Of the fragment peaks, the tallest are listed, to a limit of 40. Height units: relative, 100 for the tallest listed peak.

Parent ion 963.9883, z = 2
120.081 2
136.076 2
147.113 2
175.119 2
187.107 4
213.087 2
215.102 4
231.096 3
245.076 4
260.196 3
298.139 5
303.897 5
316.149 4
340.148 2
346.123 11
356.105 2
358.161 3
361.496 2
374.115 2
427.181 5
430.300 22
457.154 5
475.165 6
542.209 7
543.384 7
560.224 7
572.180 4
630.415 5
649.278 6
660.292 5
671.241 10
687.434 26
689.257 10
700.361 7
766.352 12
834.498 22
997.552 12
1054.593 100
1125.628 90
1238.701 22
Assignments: 147.113 (y1+ +K), 260.196 (y2+ +L), 430.300 (y4+ +GI), 543.384 (y5+ +I), 630.415 (y6+ +S), 687.434 (y7+ +G), 834.498 (y8+ +F), 997.552 (y9+ +Y), 1054.593 (y10+ +G), 1125.628 (y11+ +A), 1238.701 (y12+ +I), 215.102 (b2+ +DV), 316.149 (b3+ +T), 560.224 (b5+ +ED), 689.257 (b6+ +E), 298.139 (b3-H2O+), 427.181 (b4-H2O+), 542.209 (b5-H2O+), 671.241 (b6-H2O+), 187.107 (a2+), 213.087 (internal TE-H2O), 231.096 (internal TE), 245.076 (internal ED), 340.148 (internal DEI-H2O), 346.123 (internal TED), 356.105 (internal EDE-H2O), 358.161 (internal DEI), 374.115 (internal EDE), 475.165 (internal TEDE), 120.081 (F immonium), 136.076 (Y immonium)
What it could be:
1) DVTEDEIAGYFGSIGILK, near certain
PTMs: none
Elemental formula: C87H135N19O30
Calculated monoisotopic mass: 1925.9622 Da
Mass error: -0.1 ppm
Explained intensity: 90%
Bond coverage: 14 of 17
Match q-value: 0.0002
Source protein: RRM domain-containing protein (PPAR00522_LOCUS16056, A0A7S0YJD3)
Location: 26-43
Observed mass: 1925.962 Da
Stretches of unproven order: D1-V2, E4-D5, G15-I16

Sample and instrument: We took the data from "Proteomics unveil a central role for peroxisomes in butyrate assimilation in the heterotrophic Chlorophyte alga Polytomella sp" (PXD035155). Origin (species): Polytomella sp. SAG 198.80. Conditions of this sample: strain: SAG 198.80; material: cells; medium: HAP medium with acetate (1 gC/L); time: exponential growth phase. The proteins had been digested by trypsin. Source instrument: Q Exactive HF.